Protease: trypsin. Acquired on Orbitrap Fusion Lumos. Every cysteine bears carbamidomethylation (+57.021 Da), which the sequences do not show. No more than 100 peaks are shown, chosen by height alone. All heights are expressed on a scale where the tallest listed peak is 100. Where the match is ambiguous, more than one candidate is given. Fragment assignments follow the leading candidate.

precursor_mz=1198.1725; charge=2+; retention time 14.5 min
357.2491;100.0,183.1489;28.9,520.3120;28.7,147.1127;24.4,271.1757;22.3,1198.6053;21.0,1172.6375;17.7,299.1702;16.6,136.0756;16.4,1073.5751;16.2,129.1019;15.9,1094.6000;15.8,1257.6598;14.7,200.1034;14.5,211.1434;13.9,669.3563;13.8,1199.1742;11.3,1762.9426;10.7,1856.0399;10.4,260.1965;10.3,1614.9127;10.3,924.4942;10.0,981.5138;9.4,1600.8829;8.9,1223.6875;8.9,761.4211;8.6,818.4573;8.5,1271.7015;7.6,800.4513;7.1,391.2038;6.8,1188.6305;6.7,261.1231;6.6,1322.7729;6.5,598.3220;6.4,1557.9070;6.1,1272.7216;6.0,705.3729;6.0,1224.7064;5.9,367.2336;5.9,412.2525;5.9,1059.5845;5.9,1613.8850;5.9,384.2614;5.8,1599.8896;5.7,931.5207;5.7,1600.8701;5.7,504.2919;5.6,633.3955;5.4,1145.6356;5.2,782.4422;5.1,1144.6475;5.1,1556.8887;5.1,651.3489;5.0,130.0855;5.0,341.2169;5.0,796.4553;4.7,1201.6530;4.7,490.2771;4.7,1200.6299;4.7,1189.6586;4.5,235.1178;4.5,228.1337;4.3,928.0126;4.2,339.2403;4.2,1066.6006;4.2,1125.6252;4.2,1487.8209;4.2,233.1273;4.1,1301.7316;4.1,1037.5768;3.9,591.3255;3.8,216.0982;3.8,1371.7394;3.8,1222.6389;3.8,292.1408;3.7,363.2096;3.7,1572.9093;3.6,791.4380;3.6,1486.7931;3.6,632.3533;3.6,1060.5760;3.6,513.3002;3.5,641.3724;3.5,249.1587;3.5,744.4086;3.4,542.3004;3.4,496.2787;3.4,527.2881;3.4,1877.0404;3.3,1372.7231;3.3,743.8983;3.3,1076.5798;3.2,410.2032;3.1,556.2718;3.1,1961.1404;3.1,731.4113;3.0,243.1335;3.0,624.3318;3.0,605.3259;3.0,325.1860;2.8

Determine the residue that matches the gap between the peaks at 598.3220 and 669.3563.
The interval measures 71.0343 and matches alanine (A), residue mass 71.0371.

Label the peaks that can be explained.
147.11 y1 | 260.20 y2 | 357.25 y3 | 520.31 y4 | 633.40 y5 | 796.46 y6 | 1223.69 y10 | 1322.77 y11 | 1556.89 y13 | 1613.89 y14 | 928.01 y17^2+ | 200.10 b3 | 299.17 b4 | 412.25 b5 | 598.32 b7 | 669.36 b8 | 782.44 b9 | 1073.58 b12 | 1172.64 b13 | 1271.70 b14 | 1486.79 b16 | 743.90 b16^2+ | 1599.89 b17 | 800.45 b17^2+ | 1762.94 b18 | 129.10 y1-H2O | 130.09 y1-NH3 | 339.24 y3-H2O | 651.35 b8-H2O | 791.44 b17-H2O^2+ | 1059.58 b21-H2O^2+ | 271.18 a4 | 384.26 a5 | 1144.65 a13 | 1189.66 prec-NH3^2+ | 183.15 internal-PI-CO | 211.14 internal-PI | 216.10 internal-TN | 228.13 internal-NL | 233.13 internal-YP-CO | 235.12 internal-PH | 243.13 internal-LE | 261.12 internal-YP | 292.14 internal-GPH | 341.22 internal-AGVL | 136.08 immonium Y | 1600.88 b17 isotope

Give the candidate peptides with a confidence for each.
AAGVLEGALGPHVVTNLYLYPIK
Estimated confidence: 0.99

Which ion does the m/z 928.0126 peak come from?
That peak, m/z 928.0126, is y17^2+: the last 17 residues (GALGPHVVTNLYLYPIK), charge 2+.

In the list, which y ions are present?
y1, y2, y3, y4, y5, y6, y10, y11, y13, y14 and y17.

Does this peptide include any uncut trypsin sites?
There are none.

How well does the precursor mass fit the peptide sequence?
We calculate m/z 1198.1728, so the error is -0.3 ppm.